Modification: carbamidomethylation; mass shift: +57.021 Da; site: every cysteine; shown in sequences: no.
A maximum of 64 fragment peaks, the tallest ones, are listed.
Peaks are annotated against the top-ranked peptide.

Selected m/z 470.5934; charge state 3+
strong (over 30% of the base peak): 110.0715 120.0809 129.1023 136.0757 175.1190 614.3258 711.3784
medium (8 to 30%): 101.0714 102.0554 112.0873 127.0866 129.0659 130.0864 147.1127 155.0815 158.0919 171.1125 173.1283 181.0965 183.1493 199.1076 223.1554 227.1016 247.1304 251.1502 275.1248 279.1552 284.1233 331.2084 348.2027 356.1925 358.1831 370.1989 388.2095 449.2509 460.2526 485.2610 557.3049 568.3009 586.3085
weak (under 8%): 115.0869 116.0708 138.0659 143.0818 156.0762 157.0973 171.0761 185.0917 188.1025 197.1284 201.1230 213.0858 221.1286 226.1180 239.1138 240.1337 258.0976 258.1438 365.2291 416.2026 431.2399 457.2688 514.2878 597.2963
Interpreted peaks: 175.1190 is y1 +R | 331.2084 is y3 +GV | 460.2526 is y4 +E | 557.3049 is y5 +P | 279.1552 is y5^2 | 614.3258 is y6 +G | 711.3784 is y7 +P | 356.1925 is y7^2 | 199.1076 is b2 +TP | 449.2509 is b4 +IH | 586.3085 is b5 +H | 158.0919 is y1-17 | 597.2963 is y6-17 | 181.0965 is b2-18 | 431.2399 is b4-18 | 568.3009 is b5-18 | 171.1125 is a2 | 127.0866 is internal-PG-28 | 129.1023 is internal-GV-28 | 155.0815 is internal-PG | 157.0973 is internal-GV | 223.1554 is internal-IH-28 | 227.1016 is internal-PE | 247.1304 is internal-HH-28 | 251.1502 is internal-IH | 275.1248 is internal-HH | 284.1233 is internal-GPE | 348.2027 is internal-PIH | 388.2095 is internal-IHH | 485.2610 is internal-PIHH | 102.0554 is Imm-E | 110.0715 is Imm-H | 112.0873 is Imm-R-17
Likeliest peptide: TPIHHIPGPEGVR [99%]
PTMs: none
Theoretical neutral mass: 1408.7575 Da
Share of listed intensity explained: 68%
Backbone bonds with an ion: 9 of 12

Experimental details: The proteins were cleaved with trypsin. These are HCD spectra.